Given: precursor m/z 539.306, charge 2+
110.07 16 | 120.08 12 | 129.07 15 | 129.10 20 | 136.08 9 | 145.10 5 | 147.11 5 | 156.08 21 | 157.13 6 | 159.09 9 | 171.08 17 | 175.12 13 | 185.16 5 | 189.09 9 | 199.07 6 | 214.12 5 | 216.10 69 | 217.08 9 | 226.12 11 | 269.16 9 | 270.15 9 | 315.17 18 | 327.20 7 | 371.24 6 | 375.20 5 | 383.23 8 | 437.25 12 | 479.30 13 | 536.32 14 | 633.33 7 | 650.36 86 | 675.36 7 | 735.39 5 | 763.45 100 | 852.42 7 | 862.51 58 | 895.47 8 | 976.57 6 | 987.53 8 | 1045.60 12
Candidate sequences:
1. TNVINVVYR (99%)
Monoisotopic mass: 1076.5978 Da
Bond coverage: 7 of 8
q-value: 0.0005
Order taken from the database: V7-Y8
Labelled peaks:
| m/z | ion |
|---|---|
| 175.12 | y1 +R |
| 437.25 | y3 +VY |
| 536.32 | y4 +V |
| 650.36 | y5 +N |
| 763.45 | y6 +I |
| 862.51 | y7 +V |
| 976.57 | y8 +N |
| 216.10 | b2 +TN |
| 315.17 | b3 +V |
| 633.33 | y5-NH3 |
| 199.07 | b2-NH3 |
| 214.12 | int. NV |
| 327.20 | int. NVI |
| 136.08 | imm. Y |

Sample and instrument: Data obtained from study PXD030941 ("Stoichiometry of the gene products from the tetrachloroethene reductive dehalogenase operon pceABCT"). The protein sample was treated with trypsin for digestion. Instrument of acquisition: Orbitrap Exploris 480.